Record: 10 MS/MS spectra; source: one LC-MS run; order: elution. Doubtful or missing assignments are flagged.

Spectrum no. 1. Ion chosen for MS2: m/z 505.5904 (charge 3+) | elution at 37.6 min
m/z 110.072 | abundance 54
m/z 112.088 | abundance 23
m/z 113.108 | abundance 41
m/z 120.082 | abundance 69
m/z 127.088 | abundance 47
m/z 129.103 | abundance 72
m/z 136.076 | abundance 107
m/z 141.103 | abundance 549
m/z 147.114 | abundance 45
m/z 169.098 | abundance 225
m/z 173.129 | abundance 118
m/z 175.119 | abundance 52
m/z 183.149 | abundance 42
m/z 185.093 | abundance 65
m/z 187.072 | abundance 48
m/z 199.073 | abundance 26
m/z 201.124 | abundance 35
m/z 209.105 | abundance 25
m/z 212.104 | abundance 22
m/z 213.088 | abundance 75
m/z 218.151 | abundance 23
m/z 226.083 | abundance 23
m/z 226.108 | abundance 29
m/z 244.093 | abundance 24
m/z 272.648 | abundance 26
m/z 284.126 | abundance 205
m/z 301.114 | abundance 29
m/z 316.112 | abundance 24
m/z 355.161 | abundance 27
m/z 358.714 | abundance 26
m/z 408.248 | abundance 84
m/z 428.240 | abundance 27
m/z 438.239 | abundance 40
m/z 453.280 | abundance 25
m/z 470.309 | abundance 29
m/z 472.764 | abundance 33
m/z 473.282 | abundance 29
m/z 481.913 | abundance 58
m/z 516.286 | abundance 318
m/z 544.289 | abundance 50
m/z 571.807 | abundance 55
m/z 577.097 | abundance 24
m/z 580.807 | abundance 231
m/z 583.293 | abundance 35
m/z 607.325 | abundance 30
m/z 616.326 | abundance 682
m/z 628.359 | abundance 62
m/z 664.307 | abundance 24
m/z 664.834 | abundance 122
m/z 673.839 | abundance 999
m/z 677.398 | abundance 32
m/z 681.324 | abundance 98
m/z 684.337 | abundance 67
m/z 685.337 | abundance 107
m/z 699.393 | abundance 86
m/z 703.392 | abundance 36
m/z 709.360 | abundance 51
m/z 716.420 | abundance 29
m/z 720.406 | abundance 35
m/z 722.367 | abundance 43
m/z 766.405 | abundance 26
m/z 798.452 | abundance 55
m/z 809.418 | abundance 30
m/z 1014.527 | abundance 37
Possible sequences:
1) [+26.0157]-AADAESEVASLNRR (80%)
Ion assignments:
- 112.088: imm R-NH3
- 141.103: a2
- 169.098: b2
- 173.129: internal SL-CO
- 175.119: y1
- 187.072: internal AD
- 201.124: internal SL
- 284.126: b3
- 355.161: b4
- 358.714: y6 2+
- 408.248: y7 2+
- 428.240: y3-NH3
- 516.286: y9 2+
- 571.807: y10-H2O 2+
- 580.807: y10 2+
- 607.325: y11-H2O 2+
- 616.326: y11 2+
- 628.359: y5-NH3
- 664.834: y12-H2O 2+
- 673.839: y12 2+
- 699.393: y6-NH3
- 709.360: y13 2+
- 716.420: y6

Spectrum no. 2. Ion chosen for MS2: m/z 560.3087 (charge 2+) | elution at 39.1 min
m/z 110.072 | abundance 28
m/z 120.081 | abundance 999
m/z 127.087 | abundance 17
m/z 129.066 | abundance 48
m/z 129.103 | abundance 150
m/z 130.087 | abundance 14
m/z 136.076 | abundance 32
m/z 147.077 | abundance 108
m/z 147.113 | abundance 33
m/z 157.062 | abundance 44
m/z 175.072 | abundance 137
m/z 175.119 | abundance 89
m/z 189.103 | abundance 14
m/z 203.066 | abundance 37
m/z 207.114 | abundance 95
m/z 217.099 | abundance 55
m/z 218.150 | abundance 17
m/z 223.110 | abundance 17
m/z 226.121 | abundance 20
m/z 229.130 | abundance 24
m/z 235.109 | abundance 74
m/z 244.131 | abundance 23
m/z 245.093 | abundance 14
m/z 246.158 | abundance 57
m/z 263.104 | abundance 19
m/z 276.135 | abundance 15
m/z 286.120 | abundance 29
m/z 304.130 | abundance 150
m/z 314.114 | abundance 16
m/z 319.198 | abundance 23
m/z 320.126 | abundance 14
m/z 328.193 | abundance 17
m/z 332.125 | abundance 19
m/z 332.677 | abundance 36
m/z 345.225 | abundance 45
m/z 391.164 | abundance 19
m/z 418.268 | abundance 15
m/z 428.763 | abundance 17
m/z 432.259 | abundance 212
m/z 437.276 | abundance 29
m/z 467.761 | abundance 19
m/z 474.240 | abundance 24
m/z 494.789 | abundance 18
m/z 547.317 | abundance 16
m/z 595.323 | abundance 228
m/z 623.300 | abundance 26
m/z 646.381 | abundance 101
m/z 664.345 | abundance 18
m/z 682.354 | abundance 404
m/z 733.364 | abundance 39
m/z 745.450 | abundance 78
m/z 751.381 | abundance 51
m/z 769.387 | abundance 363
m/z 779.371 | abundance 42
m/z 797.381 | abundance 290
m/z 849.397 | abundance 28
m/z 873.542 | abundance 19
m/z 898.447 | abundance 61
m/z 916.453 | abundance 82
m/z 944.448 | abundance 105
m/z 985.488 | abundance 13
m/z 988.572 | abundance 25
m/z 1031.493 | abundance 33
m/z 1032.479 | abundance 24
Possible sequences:
1) MDKVVEVTAK (90%)
Ion assignments:
- 129.103: y1-H2O
- 130.087: y1-NH3
- 147.113: y1
- 218.150: y2
- 319.198: y3
- 418.268: y4
- 428.763: y8-NH3 2+
- 437.276: y8 2+
- 474.240: b4
- 494.789: y9 2+
- 547.317: y5
- 646.381: y6
- 745.450: y7
- 873.542: y8
- 988.572: y9

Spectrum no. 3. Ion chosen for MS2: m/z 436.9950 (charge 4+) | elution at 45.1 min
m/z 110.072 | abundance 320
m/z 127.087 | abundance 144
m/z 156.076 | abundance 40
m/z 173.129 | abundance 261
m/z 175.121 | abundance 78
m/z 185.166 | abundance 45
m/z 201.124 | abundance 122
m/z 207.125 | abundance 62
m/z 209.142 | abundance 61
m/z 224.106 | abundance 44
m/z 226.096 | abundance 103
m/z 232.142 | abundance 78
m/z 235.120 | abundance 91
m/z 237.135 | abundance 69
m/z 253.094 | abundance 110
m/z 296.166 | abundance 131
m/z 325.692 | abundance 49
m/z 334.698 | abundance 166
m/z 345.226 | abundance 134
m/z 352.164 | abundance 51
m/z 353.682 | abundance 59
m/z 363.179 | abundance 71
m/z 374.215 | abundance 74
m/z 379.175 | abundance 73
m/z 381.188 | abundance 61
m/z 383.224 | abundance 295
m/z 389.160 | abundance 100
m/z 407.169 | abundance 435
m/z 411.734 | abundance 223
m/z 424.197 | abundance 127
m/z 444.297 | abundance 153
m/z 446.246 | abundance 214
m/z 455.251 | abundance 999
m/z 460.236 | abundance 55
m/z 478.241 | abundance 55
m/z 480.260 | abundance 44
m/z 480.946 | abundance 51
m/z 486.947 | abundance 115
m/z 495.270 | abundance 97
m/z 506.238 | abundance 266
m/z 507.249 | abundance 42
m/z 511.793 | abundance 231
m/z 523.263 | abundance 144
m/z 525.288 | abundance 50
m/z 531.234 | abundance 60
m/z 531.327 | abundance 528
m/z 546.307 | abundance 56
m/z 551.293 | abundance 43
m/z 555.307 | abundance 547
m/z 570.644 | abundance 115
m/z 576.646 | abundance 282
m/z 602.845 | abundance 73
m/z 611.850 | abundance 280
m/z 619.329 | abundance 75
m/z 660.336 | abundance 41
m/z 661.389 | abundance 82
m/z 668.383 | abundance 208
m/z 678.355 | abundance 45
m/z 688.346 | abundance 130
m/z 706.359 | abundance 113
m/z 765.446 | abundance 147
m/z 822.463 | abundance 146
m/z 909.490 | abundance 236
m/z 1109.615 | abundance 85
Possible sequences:
1) [+43.0058]-KDHVISLSGPHSVIGR (45%)
2) K[+43.0058]DHVISLSGPHSVIGR (45%)
The site of the modification is ambiguous.
Ion assignments, taking the likeliest candidate:
- 110.072: imm H
- 173.129: internal IS-CO
- 175.121: y1
- 201.124: internal IS
- 207.125: internal PH-CO
- 209.142: internal HV-CO
- 232.142: y2
- 235.120: internal PH
- 237.135: internal HV
- 253.094: internal DH
- 325.692: y6-H2O 2+
- 334.698: y6 2+
- 345.226: y3
- 352.164: internal DHV
- 353.682: b6-NH3 2+
- 374.215: y7-H2O 2+
- 379.175: internal SGPH
- 383.224: y7 2+
- 407.169: b3-NH3
- 411.734: y8 2+
- 424.197: b3
- 444.297: y4
- 446.246: y9-H2O 2+
- 455.251: y9 2+
- 486.947: y14 3+
- 495.270: a4
- 506.238: b4-NH3
- 511.793: y10 2+
- 523.263: b4
- 525.288: y15 3+
- 531.327: y5
- 546.307: y11-H2O 2+
- 555.307: y11 2+
- 602.845: y12-H2O 2+
- 611.850: y12 2+
- 619.329: b5-NH3
- 661.389: y13 2+
- 668.383: y6
- 706.359: b6-NH3
- 765.446: y7
- 822.463: y8
- 909.490: y9
- 1109.615: y11

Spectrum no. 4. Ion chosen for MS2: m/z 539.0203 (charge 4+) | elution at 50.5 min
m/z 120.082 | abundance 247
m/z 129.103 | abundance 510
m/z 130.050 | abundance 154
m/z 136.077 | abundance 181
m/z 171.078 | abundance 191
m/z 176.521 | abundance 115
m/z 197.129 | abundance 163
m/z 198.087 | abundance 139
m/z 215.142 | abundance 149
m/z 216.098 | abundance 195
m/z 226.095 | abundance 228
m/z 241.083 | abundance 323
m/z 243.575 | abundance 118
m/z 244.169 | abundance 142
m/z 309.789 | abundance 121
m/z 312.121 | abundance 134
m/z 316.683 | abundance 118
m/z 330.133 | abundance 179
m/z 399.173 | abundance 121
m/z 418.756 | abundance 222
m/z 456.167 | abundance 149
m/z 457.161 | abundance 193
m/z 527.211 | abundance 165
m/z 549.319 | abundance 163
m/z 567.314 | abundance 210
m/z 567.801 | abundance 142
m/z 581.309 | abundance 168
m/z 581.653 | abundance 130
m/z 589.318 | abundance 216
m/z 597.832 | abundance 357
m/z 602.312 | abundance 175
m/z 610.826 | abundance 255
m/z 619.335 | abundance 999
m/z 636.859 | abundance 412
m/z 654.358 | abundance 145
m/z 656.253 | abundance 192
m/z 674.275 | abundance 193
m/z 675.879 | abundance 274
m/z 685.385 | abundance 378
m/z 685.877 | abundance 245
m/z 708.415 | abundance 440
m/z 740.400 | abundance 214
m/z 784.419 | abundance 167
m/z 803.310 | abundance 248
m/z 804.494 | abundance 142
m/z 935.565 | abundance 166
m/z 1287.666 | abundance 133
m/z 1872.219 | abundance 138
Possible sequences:
1) QSEEAEELSNTNLSK[+43.0058]FRK (40%)
Ion assignments:
- 120.082: imm F
- 129.103: y1-H2O
- 198.087: b2-H2O
- 216.098: b2
- 457.161: b4-NH3
- 527.211: b5-H2O
- 610.826: y10-NH3 2+
- 619.335: y10 2+
- 656.253: b6-H2O
- 675.879: y11 2+
- 708.415: y5
- 740.400: y12 2+
- 803.310: b7

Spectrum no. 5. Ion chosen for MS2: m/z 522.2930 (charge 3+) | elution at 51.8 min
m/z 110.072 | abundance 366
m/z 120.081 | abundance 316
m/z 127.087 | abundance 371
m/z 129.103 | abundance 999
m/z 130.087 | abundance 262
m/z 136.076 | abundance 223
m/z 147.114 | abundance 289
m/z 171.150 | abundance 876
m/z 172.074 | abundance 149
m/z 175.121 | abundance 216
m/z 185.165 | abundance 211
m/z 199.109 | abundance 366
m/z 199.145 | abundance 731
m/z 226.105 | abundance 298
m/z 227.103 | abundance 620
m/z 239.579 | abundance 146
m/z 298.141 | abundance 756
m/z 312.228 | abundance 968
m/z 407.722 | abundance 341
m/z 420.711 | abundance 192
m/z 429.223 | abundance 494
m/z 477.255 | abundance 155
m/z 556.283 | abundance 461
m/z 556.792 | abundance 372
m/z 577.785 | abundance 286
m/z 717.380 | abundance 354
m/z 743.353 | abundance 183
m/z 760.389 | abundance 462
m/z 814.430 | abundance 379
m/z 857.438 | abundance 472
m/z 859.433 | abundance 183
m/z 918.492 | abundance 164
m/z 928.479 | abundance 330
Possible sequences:
1) VVLVPEAPPK[+43.0058]EESK (85%)
Ion assignments:
- 129.103: y1-H2O
- 130.087: y1-NH3
- 147.114: y1
- 171.150: a2
- 199.109: internal PE-CO
- 199.145: b2
- 227.103: internal PE
- 298.141: internal PEA
- 312.228: b3
- 420.711: y7-NH3 2+
- 429.223: y7 2+
- 577.785: y10 2+
- 743.353: y6-NH3
- 760.389: y6
- 857.438: y7
- 928.479: y8

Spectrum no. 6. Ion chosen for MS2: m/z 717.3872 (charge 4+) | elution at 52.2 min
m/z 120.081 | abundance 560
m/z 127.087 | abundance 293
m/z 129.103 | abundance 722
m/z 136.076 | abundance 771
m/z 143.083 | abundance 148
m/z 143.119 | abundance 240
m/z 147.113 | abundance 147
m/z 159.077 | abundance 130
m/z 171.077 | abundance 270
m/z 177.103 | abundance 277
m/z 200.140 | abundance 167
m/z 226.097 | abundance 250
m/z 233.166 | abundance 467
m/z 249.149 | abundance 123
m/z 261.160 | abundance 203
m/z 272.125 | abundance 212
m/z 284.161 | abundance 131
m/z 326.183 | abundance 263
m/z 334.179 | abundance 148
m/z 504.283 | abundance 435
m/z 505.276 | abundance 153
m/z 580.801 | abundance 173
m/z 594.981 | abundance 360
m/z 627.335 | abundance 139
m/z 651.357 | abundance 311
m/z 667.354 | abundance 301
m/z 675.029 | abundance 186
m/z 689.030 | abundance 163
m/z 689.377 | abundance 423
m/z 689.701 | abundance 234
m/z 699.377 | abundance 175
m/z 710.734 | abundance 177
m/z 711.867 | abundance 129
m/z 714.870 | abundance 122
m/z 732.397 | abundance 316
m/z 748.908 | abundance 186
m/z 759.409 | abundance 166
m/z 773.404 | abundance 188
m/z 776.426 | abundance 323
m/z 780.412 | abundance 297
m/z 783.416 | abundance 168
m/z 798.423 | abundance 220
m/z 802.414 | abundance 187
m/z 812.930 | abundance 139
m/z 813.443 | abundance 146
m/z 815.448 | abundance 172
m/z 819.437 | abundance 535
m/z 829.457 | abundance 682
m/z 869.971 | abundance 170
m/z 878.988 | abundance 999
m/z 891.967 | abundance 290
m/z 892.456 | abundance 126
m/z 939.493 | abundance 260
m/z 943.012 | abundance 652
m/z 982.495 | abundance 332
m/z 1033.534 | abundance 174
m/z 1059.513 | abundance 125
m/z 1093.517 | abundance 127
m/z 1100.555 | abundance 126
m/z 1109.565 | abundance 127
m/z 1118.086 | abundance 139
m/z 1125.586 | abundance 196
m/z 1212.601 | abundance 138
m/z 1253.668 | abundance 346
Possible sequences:
1) FLTAAKPADDSVRVSVVQYSGK[+43.0058]TQQK (40%)
Ion assignments:
- 120.081: imm F
- 129.103: y1-H2O
- 136.076: imm Y
- 143.083: internal AA
- 147.113: y1
- 200.140: internal AK
- 233.166: a2
- 261.160: b2
- 504.283: b5
- 651.357: y17 3+
- 732.397: y6
- 802.414: y7-NH3
- 819.437: y7
- 829.457: b16 2+
- 869.971: b17-H2O 2+
- 878.988: b17 2+
- 943.012: b18 2+
- 982.495: y8
- 1093.517: y9-NH3
- 1109.565: y20-NH3 2+
- 1118.086: y20 2+

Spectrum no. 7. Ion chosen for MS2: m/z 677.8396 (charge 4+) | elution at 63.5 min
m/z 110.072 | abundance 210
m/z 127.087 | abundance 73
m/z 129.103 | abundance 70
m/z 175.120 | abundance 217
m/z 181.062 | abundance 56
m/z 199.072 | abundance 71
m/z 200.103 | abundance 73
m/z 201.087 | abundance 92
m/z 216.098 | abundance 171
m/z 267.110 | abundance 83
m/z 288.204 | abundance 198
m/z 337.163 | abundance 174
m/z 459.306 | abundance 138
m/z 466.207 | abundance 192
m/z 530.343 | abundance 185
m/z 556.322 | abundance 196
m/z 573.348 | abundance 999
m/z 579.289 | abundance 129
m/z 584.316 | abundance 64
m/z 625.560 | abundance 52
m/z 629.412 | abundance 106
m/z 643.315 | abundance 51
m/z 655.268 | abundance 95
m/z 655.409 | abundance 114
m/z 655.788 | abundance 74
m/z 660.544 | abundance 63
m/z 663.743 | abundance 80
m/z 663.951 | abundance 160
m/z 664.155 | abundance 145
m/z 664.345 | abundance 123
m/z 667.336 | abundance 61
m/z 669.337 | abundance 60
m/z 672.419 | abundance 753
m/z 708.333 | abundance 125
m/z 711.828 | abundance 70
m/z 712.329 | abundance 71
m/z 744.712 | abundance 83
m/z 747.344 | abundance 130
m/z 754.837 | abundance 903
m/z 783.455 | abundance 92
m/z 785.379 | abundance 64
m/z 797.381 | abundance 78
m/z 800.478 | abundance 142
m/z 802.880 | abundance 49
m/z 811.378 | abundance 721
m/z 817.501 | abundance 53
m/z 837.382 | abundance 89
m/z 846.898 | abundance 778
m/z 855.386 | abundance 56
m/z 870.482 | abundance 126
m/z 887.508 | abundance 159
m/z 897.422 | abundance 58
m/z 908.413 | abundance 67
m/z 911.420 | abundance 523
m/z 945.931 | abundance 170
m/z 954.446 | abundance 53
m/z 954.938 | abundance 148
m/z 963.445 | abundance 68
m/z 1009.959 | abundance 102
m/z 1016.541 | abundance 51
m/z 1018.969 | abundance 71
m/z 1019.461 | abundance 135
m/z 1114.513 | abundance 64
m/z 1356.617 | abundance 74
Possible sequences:
1) AQHELEEAEERADIAESQVNK[+43.0058]LR (90%)
Ion assignments:
- 110.072: imm H
- 175.120: y1
- 200.103: b2
- 201.087: internal EA
- 216.098: internal SQ
- 267.110: internal HE
- 288.204: y2
- 337.163: b3
- 459.306: y3
- 466.207: b4
- 556.322: y4-NH3
- 573.348: y4
- 579.289: b5
- 672.419: y5
- 708.333: b6
- 754.837: b13 2+
- 783.455: y6-NH3
- 800.478: y6
- 811.378: b14 2+
- 837.382: b7
- 846.898: b15 2+
- 870.482: y7-NH3
- 887.508: y7
- 908.413: b8
- 911.420: b16 2+
- 945.931: b17-H2O 2+
- 954.938: b17 2+
- 1009.959: b18-H2O 2+
- 1018.969: b18 2+

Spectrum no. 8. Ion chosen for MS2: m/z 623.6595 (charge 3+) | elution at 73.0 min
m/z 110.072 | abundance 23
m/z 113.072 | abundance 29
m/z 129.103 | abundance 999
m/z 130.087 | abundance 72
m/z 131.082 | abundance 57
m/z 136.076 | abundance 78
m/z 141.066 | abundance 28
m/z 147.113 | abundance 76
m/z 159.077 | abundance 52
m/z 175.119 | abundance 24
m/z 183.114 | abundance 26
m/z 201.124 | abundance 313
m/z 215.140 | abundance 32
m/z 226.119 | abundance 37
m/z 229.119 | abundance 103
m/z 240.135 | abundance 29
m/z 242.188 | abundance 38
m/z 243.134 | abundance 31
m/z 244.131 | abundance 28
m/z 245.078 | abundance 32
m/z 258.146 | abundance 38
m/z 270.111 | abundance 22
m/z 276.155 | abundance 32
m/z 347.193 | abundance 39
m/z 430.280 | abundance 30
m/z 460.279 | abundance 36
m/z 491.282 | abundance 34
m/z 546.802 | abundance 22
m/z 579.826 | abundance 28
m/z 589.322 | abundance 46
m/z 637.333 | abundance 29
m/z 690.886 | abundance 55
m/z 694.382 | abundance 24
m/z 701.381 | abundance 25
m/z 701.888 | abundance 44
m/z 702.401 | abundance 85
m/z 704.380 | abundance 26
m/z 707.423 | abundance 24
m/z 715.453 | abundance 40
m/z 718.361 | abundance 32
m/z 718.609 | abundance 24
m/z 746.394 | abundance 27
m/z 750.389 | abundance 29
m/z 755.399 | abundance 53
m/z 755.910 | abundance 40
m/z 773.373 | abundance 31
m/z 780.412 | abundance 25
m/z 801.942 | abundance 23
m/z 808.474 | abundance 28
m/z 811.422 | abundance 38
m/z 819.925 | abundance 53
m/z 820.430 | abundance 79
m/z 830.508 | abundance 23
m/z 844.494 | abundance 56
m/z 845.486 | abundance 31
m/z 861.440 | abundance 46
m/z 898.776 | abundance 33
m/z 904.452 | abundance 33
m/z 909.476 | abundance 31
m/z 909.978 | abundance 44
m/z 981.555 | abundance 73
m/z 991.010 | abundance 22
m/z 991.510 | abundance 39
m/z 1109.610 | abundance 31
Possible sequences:
1) DLEESALQHEATIAALR with an M+2 precursor (99%)
Ion assignments:
- 110.072: imm H
- 175.119: y1
- 201.124: a2
- 229.119: b2
- 430.280: y4
- 491.282: y9 2+
- 546.802: y10-NH3 2+
- 690.886: y13 2+
- 715.453: y7
- 746.394: y14-H2O 2+
- 755.399: y14 2+
- 811.422: y15-NH3 2+
- 819.925: y15 2+
- 820.430: y15 2+ M+1
- 844.494: y8
- 981.555: y9
- 1109.610: y10

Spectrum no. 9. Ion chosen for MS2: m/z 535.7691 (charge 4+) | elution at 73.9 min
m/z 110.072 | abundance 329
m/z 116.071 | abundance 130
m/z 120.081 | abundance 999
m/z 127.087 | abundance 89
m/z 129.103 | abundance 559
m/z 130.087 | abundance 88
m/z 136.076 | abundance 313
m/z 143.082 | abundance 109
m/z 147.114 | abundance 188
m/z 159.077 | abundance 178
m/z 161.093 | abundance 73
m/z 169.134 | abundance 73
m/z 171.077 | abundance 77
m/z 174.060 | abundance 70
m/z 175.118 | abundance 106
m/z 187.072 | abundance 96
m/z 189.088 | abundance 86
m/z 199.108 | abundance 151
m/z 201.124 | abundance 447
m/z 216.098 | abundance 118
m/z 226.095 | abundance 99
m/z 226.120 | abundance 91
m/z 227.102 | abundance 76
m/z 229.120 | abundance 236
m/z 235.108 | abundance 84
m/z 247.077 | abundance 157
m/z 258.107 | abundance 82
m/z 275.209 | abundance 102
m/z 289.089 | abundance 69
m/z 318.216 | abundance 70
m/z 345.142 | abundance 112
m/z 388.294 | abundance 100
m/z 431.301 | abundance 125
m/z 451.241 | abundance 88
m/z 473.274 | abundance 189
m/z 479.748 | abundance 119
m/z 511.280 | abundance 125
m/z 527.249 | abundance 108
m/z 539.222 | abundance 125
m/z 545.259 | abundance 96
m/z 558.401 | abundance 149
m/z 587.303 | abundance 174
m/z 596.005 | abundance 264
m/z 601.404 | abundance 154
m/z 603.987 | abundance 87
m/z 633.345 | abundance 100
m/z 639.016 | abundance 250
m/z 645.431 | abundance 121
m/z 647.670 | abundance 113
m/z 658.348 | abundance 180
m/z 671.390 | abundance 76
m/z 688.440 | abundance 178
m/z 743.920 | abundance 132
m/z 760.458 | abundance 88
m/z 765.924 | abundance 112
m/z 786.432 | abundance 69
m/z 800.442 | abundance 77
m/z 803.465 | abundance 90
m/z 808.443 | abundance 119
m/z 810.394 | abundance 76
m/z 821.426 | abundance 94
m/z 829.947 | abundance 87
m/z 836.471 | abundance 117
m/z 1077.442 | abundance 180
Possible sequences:
1) TGEGKDDTSGELDFSGLLK[+43.0058]K (40%)
Ion assignments:
- 120.081: imm F
- 129.103: y1-H2O
- 130.087: y1-NH3
- 147.114: y1
- 159.077: b2
- 318.216: y2
- 345.142: b4
- 431.301: y3
- 539.222: b11 2+
- 601.404: y5
- 688.440: y6
- 1077.442: b11

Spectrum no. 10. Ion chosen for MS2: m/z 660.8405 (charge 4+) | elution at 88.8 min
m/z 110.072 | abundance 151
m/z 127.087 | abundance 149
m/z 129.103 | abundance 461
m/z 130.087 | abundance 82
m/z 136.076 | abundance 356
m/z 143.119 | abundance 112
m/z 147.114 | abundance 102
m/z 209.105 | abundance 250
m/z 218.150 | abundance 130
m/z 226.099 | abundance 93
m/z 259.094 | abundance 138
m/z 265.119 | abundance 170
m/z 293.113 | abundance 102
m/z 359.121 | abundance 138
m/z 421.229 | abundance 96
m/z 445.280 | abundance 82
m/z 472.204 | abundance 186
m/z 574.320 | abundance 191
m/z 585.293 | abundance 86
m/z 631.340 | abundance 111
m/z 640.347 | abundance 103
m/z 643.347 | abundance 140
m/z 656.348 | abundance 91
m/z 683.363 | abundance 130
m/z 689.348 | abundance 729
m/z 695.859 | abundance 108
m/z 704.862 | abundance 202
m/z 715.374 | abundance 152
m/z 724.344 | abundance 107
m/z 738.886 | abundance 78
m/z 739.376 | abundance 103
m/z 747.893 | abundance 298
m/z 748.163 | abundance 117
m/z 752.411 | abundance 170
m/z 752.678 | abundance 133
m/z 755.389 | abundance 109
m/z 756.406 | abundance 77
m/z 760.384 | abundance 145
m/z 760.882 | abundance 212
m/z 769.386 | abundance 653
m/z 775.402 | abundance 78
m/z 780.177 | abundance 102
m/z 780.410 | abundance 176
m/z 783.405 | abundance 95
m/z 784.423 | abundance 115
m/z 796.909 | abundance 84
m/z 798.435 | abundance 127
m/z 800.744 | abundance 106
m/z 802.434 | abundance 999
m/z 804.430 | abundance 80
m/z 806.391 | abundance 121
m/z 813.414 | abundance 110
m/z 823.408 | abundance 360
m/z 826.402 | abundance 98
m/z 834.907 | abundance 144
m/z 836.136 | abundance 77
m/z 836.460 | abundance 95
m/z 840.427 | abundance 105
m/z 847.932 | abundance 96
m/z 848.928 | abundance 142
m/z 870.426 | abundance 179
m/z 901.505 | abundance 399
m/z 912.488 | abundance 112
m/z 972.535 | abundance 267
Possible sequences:
1) HATENK[+43.0058]VKNLTEEMAVLDENIAK (80%)
2) HATENKVK[+43.0058]NLTEEMAVLDENIAK (5%)
The site of the modification is ambiguous.
Ion assignments, taking the likeliest candidate:
- 110.072: imm H
- 129.103: y1-H2O
- 130.087: y1-NH3
- 147.114: y1
- 209.105: b2
- 218.150: y2
- 259.094: internal EE
- 359.121: internal DEN
- 445.280: y4
- 472.204: internal LDEN
- 574.320: y5
- 631.340: b11-H2O 2+
- 640.347: b11 2+
- 656.348: precursor-H2O 4+
- 689.348: y6
- 695.859: b12-H2O 2+
- 704.862: b12 2+
- 724.344: b6
- 760.384: b13-H2O 2+
- 760.882: b13-NH3 2+
- 769.386: b13 2+
- 784.423: y7-H2O
- 802.434: y7
- 806.391: b7-NH3
- 823.408: b7
- 826.402: b14-NH3 2+
- 834.907: b14 2+
- 870.426: b15 2+
- 901.505: y8
- 972.535: y9

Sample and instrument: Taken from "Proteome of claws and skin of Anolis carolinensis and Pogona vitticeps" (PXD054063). Organisms in this study: Anolis carolinensis and Pogona vitticeps. The sample was digested using trypsin. Which instrument and fragmentation? Orbitrap Exploris 480 and HCD.